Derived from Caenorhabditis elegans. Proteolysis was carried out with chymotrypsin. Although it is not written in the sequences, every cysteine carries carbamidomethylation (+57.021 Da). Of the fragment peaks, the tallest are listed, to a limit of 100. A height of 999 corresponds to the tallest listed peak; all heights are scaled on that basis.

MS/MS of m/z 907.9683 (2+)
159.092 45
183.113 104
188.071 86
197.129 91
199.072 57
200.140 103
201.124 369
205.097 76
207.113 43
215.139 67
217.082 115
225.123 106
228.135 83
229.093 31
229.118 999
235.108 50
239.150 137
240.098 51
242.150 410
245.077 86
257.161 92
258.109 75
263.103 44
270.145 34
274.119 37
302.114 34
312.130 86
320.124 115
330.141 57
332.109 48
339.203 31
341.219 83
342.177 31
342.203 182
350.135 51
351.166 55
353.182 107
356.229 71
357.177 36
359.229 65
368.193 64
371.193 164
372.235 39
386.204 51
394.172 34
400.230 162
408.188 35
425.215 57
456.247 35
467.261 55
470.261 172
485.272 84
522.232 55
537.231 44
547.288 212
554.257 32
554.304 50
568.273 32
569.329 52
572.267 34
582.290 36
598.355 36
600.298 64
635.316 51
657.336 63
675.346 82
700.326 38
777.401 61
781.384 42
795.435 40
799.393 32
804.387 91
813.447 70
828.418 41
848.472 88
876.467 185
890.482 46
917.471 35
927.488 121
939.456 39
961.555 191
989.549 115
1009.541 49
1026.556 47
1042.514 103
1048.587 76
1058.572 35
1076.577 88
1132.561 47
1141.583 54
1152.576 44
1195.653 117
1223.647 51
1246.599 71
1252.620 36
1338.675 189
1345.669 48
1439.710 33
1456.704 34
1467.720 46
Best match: VEIQVNGGTIEQKVDW - almost certain, 99%
Mods: none
Calculated monoisotopic mass: 1813.9210 Da
Precursor mass error: +0.6 ppm
Matched intensity: 40%
Cleavages seen: 11 of 15
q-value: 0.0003
Protein: Large ribosomal subunit protein uL3 (rpl-3, P50880)
Protein's organism: Caenorhabditis elegans
Precursor neutral mass: 1813.922 Da
Peak identities: 205.097: y1 +W; 320.124: y2 +D; 547.288: y4 +KV; 675.346: y5 +Q; 804.387: y6 +E; 917.471: y7 +I; 1132.561: y10 +GGT; 1246.599: y11 +N; 1345.669: y12 +V; 229.118: b2 +VE; 342.203: b3 +I; 470.261: b4 +Q; 569.329: b5 +V; 302.114: y2-H2O; 657.336: y5-H2O; 1456.704: y13-NH3; 201.124: a2; 229.093: internal NGG; 330.141: internal NGGT; 341.219: internal IQV; 342.177: internal QVN; 353.182: internal EIQ-H2O; 356.229: internal QKV; 368.193: internal EQK-H2O; 371.193: internal EIQ; 386.204: internal EQK; 485.272: internal EQKV; 159.092: imm. W